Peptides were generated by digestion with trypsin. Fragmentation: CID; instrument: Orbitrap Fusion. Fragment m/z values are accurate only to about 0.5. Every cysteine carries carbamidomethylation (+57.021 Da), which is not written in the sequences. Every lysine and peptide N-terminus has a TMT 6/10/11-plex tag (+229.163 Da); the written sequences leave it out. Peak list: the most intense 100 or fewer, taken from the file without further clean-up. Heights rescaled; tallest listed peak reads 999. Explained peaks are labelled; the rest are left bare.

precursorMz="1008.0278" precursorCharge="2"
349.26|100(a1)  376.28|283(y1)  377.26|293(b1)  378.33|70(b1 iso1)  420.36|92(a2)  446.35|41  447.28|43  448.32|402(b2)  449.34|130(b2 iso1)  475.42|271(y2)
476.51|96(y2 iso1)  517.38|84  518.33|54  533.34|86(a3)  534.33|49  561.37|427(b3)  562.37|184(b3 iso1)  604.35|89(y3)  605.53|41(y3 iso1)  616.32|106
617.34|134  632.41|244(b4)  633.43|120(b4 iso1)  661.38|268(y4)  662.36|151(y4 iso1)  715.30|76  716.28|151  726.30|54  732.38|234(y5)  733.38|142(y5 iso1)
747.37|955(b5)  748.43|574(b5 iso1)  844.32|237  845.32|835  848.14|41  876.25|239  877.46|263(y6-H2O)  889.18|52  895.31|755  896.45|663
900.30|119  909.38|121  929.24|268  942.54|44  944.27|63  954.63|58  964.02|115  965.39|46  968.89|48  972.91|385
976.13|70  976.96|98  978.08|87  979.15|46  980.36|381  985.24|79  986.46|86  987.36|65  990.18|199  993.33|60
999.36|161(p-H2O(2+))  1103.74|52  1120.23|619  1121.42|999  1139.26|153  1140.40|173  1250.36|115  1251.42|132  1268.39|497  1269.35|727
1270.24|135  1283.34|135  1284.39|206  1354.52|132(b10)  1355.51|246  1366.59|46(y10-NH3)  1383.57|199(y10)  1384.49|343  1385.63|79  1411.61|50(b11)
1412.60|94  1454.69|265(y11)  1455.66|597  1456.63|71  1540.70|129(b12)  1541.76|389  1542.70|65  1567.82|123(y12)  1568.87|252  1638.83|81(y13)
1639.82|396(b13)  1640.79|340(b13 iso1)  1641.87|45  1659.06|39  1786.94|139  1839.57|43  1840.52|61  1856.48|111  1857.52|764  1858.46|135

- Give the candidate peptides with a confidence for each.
  FAIADEEDYAGEVK
Chance of being right: 0.90

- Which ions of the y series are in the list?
  y1, y2, y3, y4, y5, y10, y11, y12 and y13.

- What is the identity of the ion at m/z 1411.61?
  mz=1411.61; ion=b11; description=the first 11 residues (FAIADEEDYAG), charge 1+

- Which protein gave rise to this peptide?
  Protein disulfide-isomerase A4 (PDIA4, P13667), residues 450 to 463.